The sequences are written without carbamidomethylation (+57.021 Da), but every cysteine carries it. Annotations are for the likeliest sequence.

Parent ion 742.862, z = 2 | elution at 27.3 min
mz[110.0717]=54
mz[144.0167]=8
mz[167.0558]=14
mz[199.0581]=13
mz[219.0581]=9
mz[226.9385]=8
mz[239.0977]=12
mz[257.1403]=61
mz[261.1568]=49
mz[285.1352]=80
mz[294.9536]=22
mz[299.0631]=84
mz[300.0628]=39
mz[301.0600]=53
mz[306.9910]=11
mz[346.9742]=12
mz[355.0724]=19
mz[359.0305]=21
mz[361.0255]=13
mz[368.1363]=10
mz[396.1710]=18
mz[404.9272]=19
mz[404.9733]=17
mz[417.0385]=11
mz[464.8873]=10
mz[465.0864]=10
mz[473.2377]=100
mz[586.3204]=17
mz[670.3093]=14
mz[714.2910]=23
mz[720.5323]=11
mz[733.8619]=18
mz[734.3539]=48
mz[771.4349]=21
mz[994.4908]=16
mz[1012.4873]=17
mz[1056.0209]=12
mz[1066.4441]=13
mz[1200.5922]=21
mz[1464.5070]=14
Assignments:
mz,ion
261.1568,y2 +NK
473.2377,y4 +PD
586.3204,y5 +L
771.4349,y7 +GK
1200.5922,y11
285.1352,b2 +HF
714.2910,b6
1012.4873,b9 +GKL
396.1710,b3-H2O
257.1403,a2
733.8619,parent-H2O++
734.3539,parent-NH3++
110.0717,imm(H)
Top hit: HFEANN(deam)GKLPDNK
Probability correct: 90%
Calculated mass: 1483.7056 Da
Explained intensity: 52%
Protein match: Leucine--tRNA ligase, cytoplasmic (LARS1, Q9P2J5)
Residues: 958-970
Residues the ladder does not order: H1-F2, E3-N6, G7-K8, P10-D11, N12-K13

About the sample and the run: The origin of the sample is Homo sapiens. Digestion enzyme: trypsin. Ion dissociation was performed by HCD.